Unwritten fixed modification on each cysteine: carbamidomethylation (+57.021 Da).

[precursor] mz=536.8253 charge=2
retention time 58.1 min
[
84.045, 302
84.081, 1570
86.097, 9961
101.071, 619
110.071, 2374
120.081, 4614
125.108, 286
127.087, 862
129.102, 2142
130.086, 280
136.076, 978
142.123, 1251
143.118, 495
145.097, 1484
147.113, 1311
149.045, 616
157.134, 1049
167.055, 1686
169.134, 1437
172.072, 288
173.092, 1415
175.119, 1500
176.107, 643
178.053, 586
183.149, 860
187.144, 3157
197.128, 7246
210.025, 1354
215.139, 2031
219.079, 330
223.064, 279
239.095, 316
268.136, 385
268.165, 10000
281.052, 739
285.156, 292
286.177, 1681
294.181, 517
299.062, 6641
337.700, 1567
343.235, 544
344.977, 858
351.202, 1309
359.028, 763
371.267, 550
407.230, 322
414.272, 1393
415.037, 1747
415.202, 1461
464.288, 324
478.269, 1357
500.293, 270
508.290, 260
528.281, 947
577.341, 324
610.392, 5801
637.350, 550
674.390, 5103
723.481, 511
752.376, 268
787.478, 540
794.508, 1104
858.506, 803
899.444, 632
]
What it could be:
  LTALPVAM[+15.9949]LK [99%]
Calculated mass: 1071.6362 Da | Mass error: -0.1 ppm | Bond coverage: 7 of 9 | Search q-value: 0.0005 | Neutral mass: 1071.636 Da
Ions assigned: 147.113: y1, 407.230: y3, 478.269: y4, 577.341: y5, 674.390: y6, 337.700: y6++, 787.478: y7, 858.506: y8, 215.139: b2, 286.177: b3, 129.102: y1-H2O, 130.086: y1-NH3, 343.235: y3-CH4SO, 414.272: y4-CH4SO, 610.392: y6-CH4SO, 723.481: y7-CH4SO, 197.128: b2-H2O, 268.165: b3-H2O, 187.144: a2, 145.097: int. TA-CO, 173.092: int. TA, 219.079: int. AM[+15.9949], 415.202: int. PVAM[+15.9949], 528.281: int. PVAM[+15.9949]L, 84.081: immonium K-NH3, 86.097: immonium L/I

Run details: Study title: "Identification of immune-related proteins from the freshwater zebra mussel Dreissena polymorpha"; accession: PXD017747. Sample source (organism): Dreissena polymorpha. Proteins were proteolysed with trypsin. MS/MS acquired on Q Exactive HF.